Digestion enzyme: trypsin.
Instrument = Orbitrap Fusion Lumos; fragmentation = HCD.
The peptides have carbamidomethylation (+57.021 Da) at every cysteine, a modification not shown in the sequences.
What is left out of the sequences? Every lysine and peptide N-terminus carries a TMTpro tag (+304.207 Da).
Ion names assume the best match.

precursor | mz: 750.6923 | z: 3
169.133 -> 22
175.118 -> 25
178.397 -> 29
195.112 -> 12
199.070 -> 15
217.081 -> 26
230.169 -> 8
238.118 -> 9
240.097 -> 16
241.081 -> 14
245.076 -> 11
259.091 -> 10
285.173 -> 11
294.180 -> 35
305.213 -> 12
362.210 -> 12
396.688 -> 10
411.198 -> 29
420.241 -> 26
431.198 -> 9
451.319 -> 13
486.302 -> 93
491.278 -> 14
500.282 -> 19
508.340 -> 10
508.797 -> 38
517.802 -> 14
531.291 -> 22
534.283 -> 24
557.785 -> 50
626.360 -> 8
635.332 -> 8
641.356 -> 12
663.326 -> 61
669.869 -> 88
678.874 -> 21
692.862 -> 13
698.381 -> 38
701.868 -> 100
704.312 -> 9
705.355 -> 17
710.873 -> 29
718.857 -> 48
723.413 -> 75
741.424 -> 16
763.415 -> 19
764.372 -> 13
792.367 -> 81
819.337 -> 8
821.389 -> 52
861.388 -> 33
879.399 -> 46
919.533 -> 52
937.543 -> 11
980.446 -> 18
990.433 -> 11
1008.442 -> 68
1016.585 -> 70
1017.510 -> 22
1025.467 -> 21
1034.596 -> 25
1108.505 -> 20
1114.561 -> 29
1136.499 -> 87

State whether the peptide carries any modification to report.
Yes, list phosphorylation on T13.

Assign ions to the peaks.
y(1) 175.118
internal-PP 195.112
internal-ES-H2O 199.070
internal-ES 217.081
internal-EE-H2O 241.081
internal-EE 259.091
y(5)-H3PO4 2+ 285.173
internal-PPV 294.180
tag ion 305.213
y(7)-H3PO4 2+ 362.210
y(7) 2+ 411.198
b(1) 420.241
y(4) 486.302
y(10)-H3PO4 2+ 508.797
b(2) 534.283
y(10) 2+ 557.785
y(6)-H3PO4 626.360
a(3) 635.332
b(3) 663.326
y(7)-H3PO4 723.413
a(4) 764.372
b(4) 792.367
y(7) 821.389
b(5)-H2O 861.388
b(5) 879.399
y(9)-H3PO4 919.533
a(6) 980.446
b(6)-H2O 990.433
b(6) 1008.442
y(10)-H3PO4 1016.585
y(9) 1017.510
a(7) 1108.505
y(10) 1114.561
b(7) 1136.499

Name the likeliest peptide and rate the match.
  DNEESEQPPVPGT[+79.9663]PTLR	0.99

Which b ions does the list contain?
b1, b2, b3, b4, b5, b6 and b7.

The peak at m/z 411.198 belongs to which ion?
At m/z 411.198: y(7) 2+, corresponding to the last 7 residues (PGTPTLR), charge 2+.

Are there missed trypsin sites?
The peptide contains none.

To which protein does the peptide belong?
ATP-binding cassette sub-family C member 4 (ABCC4, O15439), residues 634 to 650.